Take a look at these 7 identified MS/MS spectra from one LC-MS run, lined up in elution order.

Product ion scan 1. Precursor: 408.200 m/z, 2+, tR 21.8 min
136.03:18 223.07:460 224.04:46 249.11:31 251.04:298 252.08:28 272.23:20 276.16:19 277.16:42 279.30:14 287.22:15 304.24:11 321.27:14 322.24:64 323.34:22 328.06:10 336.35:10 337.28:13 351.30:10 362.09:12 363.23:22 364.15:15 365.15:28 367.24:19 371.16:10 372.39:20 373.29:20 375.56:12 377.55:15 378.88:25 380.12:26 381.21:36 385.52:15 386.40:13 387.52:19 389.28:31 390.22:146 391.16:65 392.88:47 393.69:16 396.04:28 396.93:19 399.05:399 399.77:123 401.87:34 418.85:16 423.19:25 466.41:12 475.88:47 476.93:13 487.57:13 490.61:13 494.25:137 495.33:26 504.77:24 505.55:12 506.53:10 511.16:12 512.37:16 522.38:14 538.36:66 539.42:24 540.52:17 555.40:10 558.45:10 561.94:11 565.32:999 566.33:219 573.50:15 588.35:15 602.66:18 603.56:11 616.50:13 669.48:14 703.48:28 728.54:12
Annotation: y_3 +FEK = 423.19; y_4 +A = 494.25; y_5 +A = 565.32; b_2 +SY = 251.04; b_3 +A = 322.24; a_2 = 223.07; p-H2O^2+ = 399.05; y_4 isotope = 495.33; y_5 isotope = 566.33
Assignment: SYAAFEK - 99%
Share of listed intensity explained: 62%
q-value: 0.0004

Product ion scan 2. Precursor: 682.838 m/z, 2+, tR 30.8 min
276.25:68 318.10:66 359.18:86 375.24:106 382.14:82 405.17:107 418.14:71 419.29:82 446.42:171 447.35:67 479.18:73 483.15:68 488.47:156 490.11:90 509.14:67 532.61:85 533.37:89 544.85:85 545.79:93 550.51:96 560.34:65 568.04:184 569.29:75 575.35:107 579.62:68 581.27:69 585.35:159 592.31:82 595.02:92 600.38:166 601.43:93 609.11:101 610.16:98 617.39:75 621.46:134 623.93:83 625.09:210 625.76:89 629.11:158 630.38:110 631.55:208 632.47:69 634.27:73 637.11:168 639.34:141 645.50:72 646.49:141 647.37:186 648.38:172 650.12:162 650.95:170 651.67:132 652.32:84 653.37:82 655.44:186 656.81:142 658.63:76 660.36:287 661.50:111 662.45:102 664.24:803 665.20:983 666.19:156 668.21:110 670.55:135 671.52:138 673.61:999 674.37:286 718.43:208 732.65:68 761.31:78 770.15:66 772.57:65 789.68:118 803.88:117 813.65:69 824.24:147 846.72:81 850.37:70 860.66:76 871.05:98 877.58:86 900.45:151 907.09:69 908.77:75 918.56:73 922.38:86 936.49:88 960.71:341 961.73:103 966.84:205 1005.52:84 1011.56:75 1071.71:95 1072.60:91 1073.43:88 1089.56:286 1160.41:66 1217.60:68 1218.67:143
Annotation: y_3 +VEK = 375.24; y_4 +L = 488.47; y_5 +E = 617.39; y_6 +T = 718.43; y_8 +NQ = 960.71; y_11 +GAE = 1217.60; b_4 = 405.17; b_6 +NQ = 647.37; b_11 = 1218.67; y_5-NH3 or y_11-H2O^2+ = 600.38; y_9 or b_10 = 1089.56; p-H2O^2+ = 673.61; y_8 isotope = 961.73
Assignment: FGAENQTELVEK - 99%
Share of listed intensity explained: 21%
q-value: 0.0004

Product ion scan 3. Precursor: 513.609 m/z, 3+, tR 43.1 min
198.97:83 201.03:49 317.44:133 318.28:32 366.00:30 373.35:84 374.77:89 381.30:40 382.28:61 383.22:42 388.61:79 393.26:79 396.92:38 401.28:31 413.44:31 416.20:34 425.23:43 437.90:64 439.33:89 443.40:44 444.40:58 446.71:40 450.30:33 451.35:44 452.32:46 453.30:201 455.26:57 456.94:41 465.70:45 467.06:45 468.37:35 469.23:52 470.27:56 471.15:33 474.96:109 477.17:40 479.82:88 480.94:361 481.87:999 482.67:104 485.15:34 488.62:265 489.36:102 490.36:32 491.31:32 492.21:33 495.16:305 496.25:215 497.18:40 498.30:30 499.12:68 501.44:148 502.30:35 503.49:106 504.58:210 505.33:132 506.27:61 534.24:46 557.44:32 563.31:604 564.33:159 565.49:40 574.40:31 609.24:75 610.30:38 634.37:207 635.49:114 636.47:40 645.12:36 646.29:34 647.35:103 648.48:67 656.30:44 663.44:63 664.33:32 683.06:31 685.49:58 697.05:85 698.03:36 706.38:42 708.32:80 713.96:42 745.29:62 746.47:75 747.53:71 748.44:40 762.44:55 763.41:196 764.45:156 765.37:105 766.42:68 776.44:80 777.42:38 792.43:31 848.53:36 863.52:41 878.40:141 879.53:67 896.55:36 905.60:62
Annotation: y_3 +M[Oxidation]VK = 393.26; y_5 +GL = 563.31; y_6 +A = 634.37; y_7 +E = 763.41; y_9^2+ +LE = 503.49; b_4 = 534.24; b_6 +LE = 776.44; b_7 +E = 905.60; b_7^2+ = 453.30; b_8^2+ +A = 488.62; b_12^2+ = 697.05; y_7-H2O^2+ = 373.35; b_8-H2O^2+ = 479.82; b_5 or b_11^2+ = 647.35; y_5 isotope = 564.33; y_6 isotope = 635.49; b_6 isotope = 777.42
Assignment: IKEYLEEAGLM[Oxidation]VK - 99%
Share of listed intensity explained: 28%
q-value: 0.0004

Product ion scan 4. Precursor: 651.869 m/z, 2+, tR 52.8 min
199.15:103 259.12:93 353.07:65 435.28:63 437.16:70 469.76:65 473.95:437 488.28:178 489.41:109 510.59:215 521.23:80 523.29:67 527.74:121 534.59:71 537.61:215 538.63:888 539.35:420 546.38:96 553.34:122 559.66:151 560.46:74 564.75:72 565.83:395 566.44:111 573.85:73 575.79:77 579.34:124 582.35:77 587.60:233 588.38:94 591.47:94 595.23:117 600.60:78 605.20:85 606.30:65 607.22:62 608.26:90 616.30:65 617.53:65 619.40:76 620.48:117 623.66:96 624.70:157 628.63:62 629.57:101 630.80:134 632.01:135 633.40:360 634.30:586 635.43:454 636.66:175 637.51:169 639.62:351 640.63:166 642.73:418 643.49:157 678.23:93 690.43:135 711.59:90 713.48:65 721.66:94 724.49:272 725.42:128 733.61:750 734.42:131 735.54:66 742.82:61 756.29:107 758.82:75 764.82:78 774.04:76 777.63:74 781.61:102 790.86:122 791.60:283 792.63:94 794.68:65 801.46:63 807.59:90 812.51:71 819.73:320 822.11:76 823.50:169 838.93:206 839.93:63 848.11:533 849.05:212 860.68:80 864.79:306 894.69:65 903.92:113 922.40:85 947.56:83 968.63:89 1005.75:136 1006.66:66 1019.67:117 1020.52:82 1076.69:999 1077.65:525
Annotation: y_4 = 538.63; y_6 +AD = 724.49; y_7 +V = 823.50; y_8 +V = 922.40; y_9 +P = 1019.67; y_9^2+ = 510.59; y_10 +G = 1076.69; b_6 = 579.34; a_2 = 199.15; p-H2O^2+ = 642.73; y_6 isotope = 725.42; y_9 isotope = 1020.52; y_10 isotope = 1077.65
Assignment: IIGPVVADYIDK - 99%
Share of listed intensity explained: 24%
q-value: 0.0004

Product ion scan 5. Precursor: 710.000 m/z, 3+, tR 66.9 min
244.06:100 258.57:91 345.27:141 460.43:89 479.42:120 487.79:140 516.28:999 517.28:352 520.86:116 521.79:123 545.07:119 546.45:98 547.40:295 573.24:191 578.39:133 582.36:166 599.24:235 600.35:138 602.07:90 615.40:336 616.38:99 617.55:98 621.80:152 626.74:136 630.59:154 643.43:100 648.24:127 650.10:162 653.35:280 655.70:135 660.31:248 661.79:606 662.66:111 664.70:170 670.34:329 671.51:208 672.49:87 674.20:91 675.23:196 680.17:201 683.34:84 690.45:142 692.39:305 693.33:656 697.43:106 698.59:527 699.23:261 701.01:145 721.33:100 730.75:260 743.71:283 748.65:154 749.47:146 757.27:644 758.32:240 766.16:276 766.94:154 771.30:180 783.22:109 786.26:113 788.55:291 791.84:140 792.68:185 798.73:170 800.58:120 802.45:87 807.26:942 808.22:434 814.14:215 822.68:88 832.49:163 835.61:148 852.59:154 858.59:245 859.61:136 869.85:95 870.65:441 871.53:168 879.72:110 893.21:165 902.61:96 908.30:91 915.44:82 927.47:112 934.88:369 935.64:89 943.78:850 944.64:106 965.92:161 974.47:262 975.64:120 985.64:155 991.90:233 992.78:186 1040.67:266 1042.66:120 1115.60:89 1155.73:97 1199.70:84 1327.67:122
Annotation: y_4 = 516.28; y_5 +V = 615.40; y_7 +GW = 858.59; y_9^2+ +TE = 545.07; y_11^2+ +FI = 675.23; b_8 = 927.47; b_9 +I = 1040.67; b_9^2+ = 520.86; b_12 +TEG = 1327.67; b_12^2+ = 664.70; b_13^2+ +W = 757.27; b_14^2+ +V = 807.26; y_4 isotope = 517.28; y_5 isotope = 616.38; y_7 isotope = 859.61
Assignment: FATTEETFITEGWVPEDR - 90%
Share of listed intensity explained: 23%
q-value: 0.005

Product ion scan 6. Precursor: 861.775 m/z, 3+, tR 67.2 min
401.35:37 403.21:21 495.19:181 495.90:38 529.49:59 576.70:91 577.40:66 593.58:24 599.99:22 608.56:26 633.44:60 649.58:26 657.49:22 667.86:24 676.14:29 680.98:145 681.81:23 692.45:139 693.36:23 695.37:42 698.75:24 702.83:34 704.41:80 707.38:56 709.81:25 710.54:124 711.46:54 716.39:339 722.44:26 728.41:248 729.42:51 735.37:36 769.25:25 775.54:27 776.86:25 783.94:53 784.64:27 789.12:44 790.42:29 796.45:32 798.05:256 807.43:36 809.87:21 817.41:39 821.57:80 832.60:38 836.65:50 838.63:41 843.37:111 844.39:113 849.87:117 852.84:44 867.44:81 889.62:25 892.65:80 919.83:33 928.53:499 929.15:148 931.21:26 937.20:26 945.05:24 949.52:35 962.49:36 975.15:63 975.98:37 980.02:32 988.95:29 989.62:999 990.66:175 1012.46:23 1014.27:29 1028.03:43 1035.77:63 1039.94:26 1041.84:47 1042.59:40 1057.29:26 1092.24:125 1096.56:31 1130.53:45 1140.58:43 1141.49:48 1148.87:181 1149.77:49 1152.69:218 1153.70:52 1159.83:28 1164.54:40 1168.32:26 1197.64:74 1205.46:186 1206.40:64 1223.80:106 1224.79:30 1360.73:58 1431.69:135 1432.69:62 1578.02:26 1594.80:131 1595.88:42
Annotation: y_3 +LIR = 401.35; y_5 +GA = 529.49; y_6 +Y = 692.45; y_7 +E = 821.57; y_8 +A = 892.65; y_9 +P = 989.62; y_9^2+ = 495.19; y_10 +Y = 1152.69; y_11 +A = 1223.80; y_13^2+ +GY = 722.44; y_17^2+ = 928.53; b_8 = 728.41; b_12 = 1140.58; b_13 +G = 1197.64; b_14 +Y = 1360.73; b_14^2+ = 680.98; b_15 +A = 1431.69; b_15^2+ = 716.39; b_16 +Y = 1594.80; b_16^2+ = 798.05; b_20^2+ = 1028.03; b_22^2+ +GA = 1092.24; b_23^2+ +L = 1148.87; b_24^2+ +I = 1205.46; y_6 isotope = 693.36; b_8 isotope = 729.42; y_9 isotope = 990.66; y_10 isotope = 1153.70; y_11 isotope = 1224.79; b_15 isotope = 1432.69; b_16 isotope = 1595.88
Assignment: AGATTVNIPDTVGYAYPAEYGALIR - 99%
Share of listed intensity explained: 61%
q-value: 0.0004

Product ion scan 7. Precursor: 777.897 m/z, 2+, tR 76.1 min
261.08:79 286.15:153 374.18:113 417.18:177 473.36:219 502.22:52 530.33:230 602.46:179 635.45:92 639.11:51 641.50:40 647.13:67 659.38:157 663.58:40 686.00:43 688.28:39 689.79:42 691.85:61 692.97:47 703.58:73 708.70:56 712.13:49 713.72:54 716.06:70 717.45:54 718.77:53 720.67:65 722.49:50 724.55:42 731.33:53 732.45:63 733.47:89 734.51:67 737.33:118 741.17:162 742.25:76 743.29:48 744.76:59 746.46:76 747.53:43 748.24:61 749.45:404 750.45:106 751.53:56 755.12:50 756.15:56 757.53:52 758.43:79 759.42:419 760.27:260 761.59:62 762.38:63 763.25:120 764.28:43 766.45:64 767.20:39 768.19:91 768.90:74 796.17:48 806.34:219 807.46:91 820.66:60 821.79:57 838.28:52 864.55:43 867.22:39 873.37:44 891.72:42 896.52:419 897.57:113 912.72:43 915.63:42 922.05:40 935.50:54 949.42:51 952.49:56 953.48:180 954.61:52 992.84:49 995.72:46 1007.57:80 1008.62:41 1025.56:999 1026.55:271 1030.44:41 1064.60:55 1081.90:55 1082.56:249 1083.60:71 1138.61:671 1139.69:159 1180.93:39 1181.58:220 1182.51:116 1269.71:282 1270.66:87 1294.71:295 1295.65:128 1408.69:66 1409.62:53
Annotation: y_3 +LNK = 374.18; y_4 +V = 473.36; y_5 +E = 602.46; y_6 +F = 749.45; y_7 +F = 896.52; y_8 +E = 1025.56; y_9 +I = 1138.61; y_10 +M = 1269.71; y_10^2+ = 635.45; b_3 +DGL = 286.15; b_4 +M = 417.18; b_5 +I = 530.33; b_6 +E = 659.38; b_7 +F = 806.34; b_8 +F = 953.48; b_9 +E = 1082.56; b_10 +V = 1181.58; b_11 +L = 1294.71; b_12 +N = 1408.69; y_6-NH3 = 732.45; y_8-H2O = 1007.57; b_8-H2O = 935.50; b_9-H2O = 1064.60; a_5 = 502.22; y_6 isotope = 750.45; b_7 isotope = 807.46; y_7 isotope = 897.57; b_8 isotope = 954.61; y_8 isotope = 1026.55; b_9 isotope = 1083.60; y_9 isotope = 1139.69; b_10 isotope = 1182.51; y_10 isotope = 1270.66; b_11 isotope = 1295.65; b_12 isotope = 1409.62
Assignment: DGLMIEFFEVLNK - 99%
Share of listed intensity explained: 61%
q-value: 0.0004

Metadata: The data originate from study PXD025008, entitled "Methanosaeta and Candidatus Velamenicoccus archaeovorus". Differential ultracentrifugation (10 000 S and 100 S), protein extraction, SDS-PAGE with 10 slices per lane, in-gel trypsin digestion, C18 ZipTip cleanup, Easy-nLC II nano-HPLC with LTQ Orbitrap Velos MS/MS. Sample conditions: run type: fraction series; organism: Methanosaeta and Candidatus Velamenicoccus archaeovorus (enrichment culture); material: cells; medium: methanogenic medium with limonene as carbon source; fraction: gel slice 01. Digestion protease: trypsin. The instrument was LTQ Orbitrap Velos, and the fragmentation method was CID. The fragment scans are low resolution (about ±0.5 m/z).